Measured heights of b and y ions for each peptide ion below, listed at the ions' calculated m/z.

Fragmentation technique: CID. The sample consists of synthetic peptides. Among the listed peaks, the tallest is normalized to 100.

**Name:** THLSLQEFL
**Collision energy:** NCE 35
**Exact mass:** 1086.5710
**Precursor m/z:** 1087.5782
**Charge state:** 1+
m/z	intensità	assegnazione
352.198	6.00	b3+
439.230	4.00	b4+
536.271	3.00	y4+
552.314	16.00	b5+
649.356	1.00	y5+
680.373	23.00	b6+
736.388	4.00	y6+
809.415	52.98	b7+
849.472	5.00	y7+
956.484	100.00	b8+
//

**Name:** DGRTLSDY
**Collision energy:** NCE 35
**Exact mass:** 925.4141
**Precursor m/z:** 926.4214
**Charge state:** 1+
m/z	intensità	assegnazione
329.157	2.00	b3+
630.321	20.00	b6+
745.348	100.00	b7+
754.373	4.00	y6+
811.394	89.01	y7+
//

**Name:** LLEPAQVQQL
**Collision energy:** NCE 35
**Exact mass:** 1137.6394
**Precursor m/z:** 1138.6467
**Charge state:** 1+
m/z	intensità	assegnazione
356.218	1.00	b3+
388.219	3.00	y3+
524.308	10.00	b5+
615.346	7.00	y5+
652.366	26.00	b6+
751.435	40.99	b7+
783.436	100.00	y7+
879.493	26.00	b8+
912.479	22.00	y8+
1007.552	50.98	b9+
1025.563	2.00	y9+
//

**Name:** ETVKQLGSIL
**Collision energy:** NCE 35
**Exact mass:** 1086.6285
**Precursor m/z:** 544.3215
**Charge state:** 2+
m/z	intensità	assegnazione
231.098	7.14	b2+
245.186	57.13	y2+
330.166	10.71	b3+
332.218	14.28	y3+
378.716	3.57	b7++
389.239	71.44	y4+
422.232	17.86	b8++
429.276	10.71	y8++
458.261	10.71	b4+
478.774	100.00	b9++
502.324	39.28	y5+
586.320	10.71	b5+
630.382	28.56	y6+
699.404	60.69	b6+
756.425	39.28	b7+
758.477	50.00	y7+
843.457	60.69	b8+
857.545	25.00	y8+
956.541	21.42	b9+
958.593	14.28	y9+
//

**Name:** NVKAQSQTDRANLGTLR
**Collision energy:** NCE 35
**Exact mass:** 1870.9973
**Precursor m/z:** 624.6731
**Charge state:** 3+
m/z	intensità	assegnazione
214.119	1.00	b2+
413.251	2.00	b4+
446.272	2.00	y4+
450.772	14.00	y8++
508.286	1.00	y9++
541.309	1.00	b5+
558.810	2.00	y10++
559.356	3.00	y5+
657.331	2.00	b12++
666.355	18.01	y12++
730.384	18.99	y13++
744.436	2.00	y7+
756.400	2.00	b7+
765.903	68.02	y14++
829.950	100.00	y15++
900.537	1.00	y8+
972.474	2.00	b9+
//

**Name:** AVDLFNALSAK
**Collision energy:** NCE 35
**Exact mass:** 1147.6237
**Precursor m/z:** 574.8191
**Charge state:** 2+
m/z	intensità	assegnazione
171.113	2.00	b2+
218.150	2.00	y2+
286.140	15.00	b3+
305.182	21.00	y3+
399.224	10.00	b4+
418.266	6.00	y4+
489.303	10.00	y5+
539.301	4.00	y10++
546.292	100.00	b5+
603.346	20.00	y6+
660.335	3.00	b6+
731.372	4.00	b7+
750.414	46.00	y7+
844.456	17.00	b8+
863.499	10.00	y8+
931.488	3.00	b9+
978.525	49.00	y9+
1002.525	2.00	b10+
//

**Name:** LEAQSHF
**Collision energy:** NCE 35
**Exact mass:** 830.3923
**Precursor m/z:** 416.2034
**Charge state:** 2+
m/z	intensità	assegnazione
166.086	20.00	y1+
243.134	48.00	b2+
295.140	1.00	y5++
303.145	2.00	y2+
314.171	5.00	b3+
333.664	12.00	b6++
390.177	9.00	y3+
442.230	2.00	b4+
518.236	7.00	y4+
529.262	1.00	b5+
589.273	100.00	y5+
666.321	15.00	b6+
718.315	8.00	y6+
//

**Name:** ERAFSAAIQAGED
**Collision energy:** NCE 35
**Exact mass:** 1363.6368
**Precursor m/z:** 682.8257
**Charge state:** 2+
m/z	intensità	assegnazione
263.087	4.00	y2+
320.109	13.00	y3+
357.188	5.00	b3+
391.146	25.00	y4+
487.756	8.00	b9++
519.205	58.98	y5+
523.275	17.00	b10++
551.786	20.00	b11++
591.289	2.00	b5+
616.307	89.01	b12++
618.304	4.00	y12++
632.289	30.00	y6+
662.326	11.00	b6+
703.326	7.00	y7+
733.363	32.01	b7+
774.363	2.00	y8+
846.447	100.00	b8+
974.505	79.00	b9+
1008.463	4.00	y10+
1045.542	64.99	b10+
1102.564	16.00	b11+
//

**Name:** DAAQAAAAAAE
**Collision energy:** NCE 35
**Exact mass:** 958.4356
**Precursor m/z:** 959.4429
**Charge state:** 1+
m/z	intensità	assegnazione
528.241	4.00	b6+
599.278	9.00	b7+
670.315	28.00	b8+
702.342	1.00	y8+
741.353	77.00	b9+
812.390	100.00	b10+
//

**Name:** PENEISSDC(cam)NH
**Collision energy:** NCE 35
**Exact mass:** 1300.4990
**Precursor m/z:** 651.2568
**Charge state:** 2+
m/z	intensità	assegnazione
227.103	8.08	b2+
341.146	11.11	b3+
360.124	2.02	y6++
430.150	13.13	y3+
470.188	29.30	b4+
538.209	21.22	y9++
545.177	18.18	y4+
583.272	28.27	b5+
602.730	13.13	y10++
632.209	42.43	y5+
670.304	5.05	b6+
719.241	100.00	y6+
832.325	35.35	y7+
872.363	15.15	b8+
961.368	12.12	y8+
1075.411	23.23	y9+
1146.437	4.04	b10+
1204.453	2.02	y10+
//

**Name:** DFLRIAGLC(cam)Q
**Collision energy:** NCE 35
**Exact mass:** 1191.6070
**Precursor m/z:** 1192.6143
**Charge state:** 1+
m/z	intensità	assegnazione
532.288	4.00	b4+
548.250	1.00	y5+
645.372	2.00	b5+
661.334	1.00	y6+
716.409	2.00	b6+
773.430	2.00	b7+
817.435	2.00	y7+
886.515	4.00	b8+
930.519	4.00	y8+
1046.545	16.00	b9+
1077.587	100.00	y9+
//

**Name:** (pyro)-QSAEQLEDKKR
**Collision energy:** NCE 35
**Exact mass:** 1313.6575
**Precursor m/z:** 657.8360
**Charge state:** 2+
m/z	intensità	assegnazione
270.108	5.00	b3+
303.214	15.00	y2+
394.735	3.00	y6++
399.151	30.00	b4+
431.309	100.00	y3+
458.764	25.00	y7++
506.733	2.00	b9++
523.285	9.00	y8++
527.210	30.00	b5+
546.336	52.98	y4+
558.804	13.00	y9++
570.780	1.00	b10++
602.320	1.00	y10++
640.294	60.99	b6+
675.378	68.02	y5+
769.336	8.00	b7+
788.462	73.00	y6+
884.363	3.00	b8+
916.521	16.00	y7+
1045.564	2.00	y8+
1140.553	33.01	b10+
//

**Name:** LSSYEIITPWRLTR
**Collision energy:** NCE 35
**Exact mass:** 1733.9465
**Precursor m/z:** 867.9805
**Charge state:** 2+
m/z	intensità	assegnazione
276.167	3.30	y2+
389.251	7.69	y3+
451.219	2.20	b4+
465.269	5.49	y7++
521.811	7.69	y8++
545.352	7.69	y4+
578.353	72.51	y9++
580.261	14.28	b5+
642.875	5.49	y10++
673.859	2.20	b11++
693.345	10.99	b6+
724.406	14.28	y11++
730.401	1.10	b12++
731.431	3.30	y5+
767.922	52.73	y12++
780.925	3.30	b13++
806.429	5.49	b7+
811.438	100.00	y13++
828.484	32.96	y6+
907.477	3.30	b8+
929.532	20.87	y7+
1004.530	1.10	b9+
1042.616	16.48	y8+
1155.700	7.69	y9+
1284.742	2.20	y10+
1346.710	7.69	b11+
1459.794	3.30	b12+
1534.838	1.10	y12+
1560.842	24.17	b13+
//